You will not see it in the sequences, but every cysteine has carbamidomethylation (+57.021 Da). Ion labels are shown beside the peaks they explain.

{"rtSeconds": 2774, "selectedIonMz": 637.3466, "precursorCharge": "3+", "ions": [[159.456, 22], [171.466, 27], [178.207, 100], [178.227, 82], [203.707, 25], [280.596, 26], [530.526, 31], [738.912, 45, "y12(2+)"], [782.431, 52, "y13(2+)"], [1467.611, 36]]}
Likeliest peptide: FAQSTNLKSHILTHAK[GG]
Match confidence: 35%
Runners-up: FAQSTNLK[GG]SHILTHAK, 20%
The site of the modification is ambiguous.
Neutral mass: 1909.018 Da

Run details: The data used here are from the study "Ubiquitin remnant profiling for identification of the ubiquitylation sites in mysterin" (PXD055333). The sample material stems from Homo sapiens. Experimental condition: strain: HEK293T; material: cells; genotype: mysterin RING finger and RZ finger mutant (H4014N/H4509A) overexpression; extract: K-ε-GG ubiquitin remnant peptide enrichment. Digestion was done with trypsin. Instrument: Orbitrap Fusion Lumos (fragmentation by HCD).